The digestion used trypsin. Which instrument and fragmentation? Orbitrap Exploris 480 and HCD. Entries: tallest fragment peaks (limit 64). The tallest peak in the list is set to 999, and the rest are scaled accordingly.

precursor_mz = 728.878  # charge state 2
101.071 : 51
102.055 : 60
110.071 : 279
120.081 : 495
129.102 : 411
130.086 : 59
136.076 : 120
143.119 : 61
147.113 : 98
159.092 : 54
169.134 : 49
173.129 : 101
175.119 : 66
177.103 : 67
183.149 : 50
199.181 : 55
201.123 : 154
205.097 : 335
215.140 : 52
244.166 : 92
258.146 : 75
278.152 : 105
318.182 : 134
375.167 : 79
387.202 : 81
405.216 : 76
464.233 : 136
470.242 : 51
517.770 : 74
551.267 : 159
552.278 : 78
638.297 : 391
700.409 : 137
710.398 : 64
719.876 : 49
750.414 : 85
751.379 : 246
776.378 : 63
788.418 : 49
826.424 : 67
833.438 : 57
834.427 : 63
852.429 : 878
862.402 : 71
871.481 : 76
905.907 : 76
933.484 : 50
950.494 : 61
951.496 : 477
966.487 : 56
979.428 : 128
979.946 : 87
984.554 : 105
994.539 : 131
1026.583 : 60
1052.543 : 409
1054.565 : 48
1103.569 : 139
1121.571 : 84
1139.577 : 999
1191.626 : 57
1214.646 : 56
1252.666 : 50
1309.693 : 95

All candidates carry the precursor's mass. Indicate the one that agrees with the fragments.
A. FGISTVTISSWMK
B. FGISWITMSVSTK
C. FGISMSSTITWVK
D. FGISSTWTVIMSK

Answer: A
In terms of matched b and y ions, the counts are 15 for A, 8 for B, 8 for C and 8 for D.

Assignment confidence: 99%
Assignments: 1139.58 = y10, 852.43 = y7, 120.08 = immonium F, 951.50 = y8, 129.10 = y1-H2O, 1052.54 = y9, 638.30 = y5, 205.10 = b2, 751.38 = y6, 551.27 = y4, 201.12 = int. IS, 464.23 = y3, 318.18 = b3, 278.15 = y2, 173.13 = int. IS-CO, 147.11 = y1, 1309.69 = y12, 1121.57 = y10-H2O, 387.20 = b4-H2O, 405.22 = b4, 258.15 = int. GIS, 517.77 = y9-H2O 2+, 177.10 = a2, 834.43 = y7-H2O, 130.09 = y1-NH3, 159.09 = immonium W, 215.14 = int. TI, 933.48 = y8-H2O, 1252.67 = y11, 719.88 = parent-H2O 2+